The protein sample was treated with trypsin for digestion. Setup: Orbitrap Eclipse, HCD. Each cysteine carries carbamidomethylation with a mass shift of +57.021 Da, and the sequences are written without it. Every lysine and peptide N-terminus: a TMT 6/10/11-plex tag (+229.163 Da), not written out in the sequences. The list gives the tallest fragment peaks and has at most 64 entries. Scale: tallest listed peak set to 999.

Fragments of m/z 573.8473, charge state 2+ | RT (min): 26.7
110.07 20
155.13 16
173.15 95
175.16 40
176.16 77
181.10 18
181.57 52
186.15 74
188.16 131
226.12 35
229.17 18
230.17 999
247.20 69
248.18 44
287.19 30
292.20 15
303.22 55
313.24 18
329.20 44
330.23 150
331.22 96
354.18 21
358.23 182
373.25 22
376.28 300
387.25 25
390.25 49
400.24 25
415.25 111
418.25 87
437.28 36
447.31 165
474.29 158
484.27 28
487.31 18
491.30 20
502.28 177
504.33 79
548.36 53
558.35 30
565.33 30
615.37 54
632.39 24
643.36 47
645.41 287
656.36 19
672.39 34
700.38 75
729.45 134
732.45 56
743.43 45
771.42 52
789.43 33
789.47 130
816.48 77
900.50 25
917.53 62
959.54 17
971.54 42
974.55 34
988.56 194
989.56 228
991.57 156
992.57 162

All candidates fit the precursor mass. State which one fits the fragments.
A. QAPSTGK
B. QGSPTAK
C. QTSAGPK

Best fit: B

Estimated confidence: almost certain, 99%
Matched peaks: 376.28 [y1+ +K]; 447.31 [y2+ +A]; 548.36 [y3+ +T]; 645.41 [y4+ +P]; 732.45 [y5+ +S]; 789.47 [y6+ +G]; 358.23 [b1+ +Q]; 415.25 [b2+ +G]; 502.28 [b3+ +S]; 700.38 [b5+ +PT]; 771.42 [b6+ +A]; 484.27 [b3-H2O+]; 330.23 [a1+]; 387.25 [a2+]; 474.29 [a3+]; 672.39 [a5+]; 743.43 [a6+]; 565.33 [precursor-NH3++]; 230.17 [tag ion]